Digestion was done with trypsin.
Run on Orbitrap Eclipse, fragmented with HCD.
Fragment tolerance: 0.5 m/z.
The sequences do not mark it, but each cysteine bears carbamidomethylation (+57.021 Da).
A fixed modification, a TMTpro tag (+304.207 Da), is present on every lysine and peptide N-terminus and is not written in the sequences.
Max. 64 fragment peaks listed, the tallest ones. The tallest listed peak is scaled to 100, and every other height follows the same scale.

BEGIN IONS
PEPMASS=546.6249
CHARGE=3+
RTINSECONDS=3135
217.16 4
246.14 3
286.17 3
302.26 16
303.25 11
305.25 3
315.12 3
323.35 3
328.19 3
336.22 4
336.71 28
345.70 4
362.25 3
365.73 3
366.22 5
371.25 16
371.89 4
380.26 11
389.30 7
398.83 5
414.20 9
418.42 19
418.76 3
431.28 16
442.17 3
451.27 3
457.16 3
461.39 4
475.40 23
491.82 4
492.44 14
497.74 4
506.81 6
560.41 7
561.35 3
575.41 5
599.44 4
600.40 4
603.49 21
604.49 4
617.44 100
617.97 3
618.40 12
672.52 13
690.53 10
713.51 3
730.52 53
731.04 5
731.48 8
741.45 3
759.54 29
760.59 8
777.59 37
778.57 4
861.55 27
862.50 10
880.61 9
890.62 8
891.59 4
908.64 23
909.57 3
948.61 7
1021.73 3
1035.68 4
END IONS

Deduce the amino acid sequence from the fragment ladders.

The precursor at m/z 546.6249 with charge 3+ has a neutral mass of 1636.853 Da.

Reading the y ions from the C-terminus, with water plus a proton (19.018) as the start:
y 303.25: +284.23 = a gap consistent with F + H, or H + M(+15.99), or Q + R
y 560.41: +257.16 = a gap consistent with A + W, or C(+57.02) + P, or E + Q, or R + T
y 617.44: +57.03 = G
y 730.52: +113.08 = L/I
y 861.55: +131.03 = M
y 948.61: +87.06 = S
y 1035.68: +87.07 = S
Intact peptide (MH+) less the final y ion: 602.18 = a stretch that the mass alone does not identify

With a proton (1.007) as the starting point, the b ladder from the N-terminus reads:
b1 418.42: +417.41 = L/I with the terminal +304.21
b2 475.40: +56.98 = G
b3 603.49: +128.09 = Q
b4 690.53: +87.04 = S
b5 777.59: +87.06 = S
b6 908.64: +131.05 = M
b7 1021.73: +113.09 = L/I

The steps fix LGQSSMLG{257.16}{284.23}, where a mass stands for residues that they leave open. Any L could be I.

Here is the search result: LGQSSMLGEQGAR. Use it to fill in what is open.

257.16 = EQ (calculated 257.101)
284.23 = GAR (calculated 284.160)
The whole peptide comes to 1636.853 Da, against 1636.853 measured.

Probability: 99%
Labelled peaks: b3++ = 302.26, y3 = 303.25, y7++ = 365.73, b1 = 418.42, y4 or y8++ = 431.28, b2 = 475.40, y5 = 560.41, y5 M+1 = 561.35, a3 = 575.41, y6-H2O = 599.44, y6-NH3 = 600.40, b3 = 603.49, y6 = 617.44, b4-H2O = 672.52, b4 = 690.53, y7-NH3 = 713.51, y7 = 730.52, b5-H2O = 759.54, b5-H2O M+1 = 760.59, b5 = 777.59, b5 M+1 = 778.57, y8 = 861.55, y8 M+1 = 862.50, b6-H2O = 890.62, b6 = 908.64, b6 M+1 = 909.57, y9 = 948.61, b7 = 1021.73, y10 = 1035.68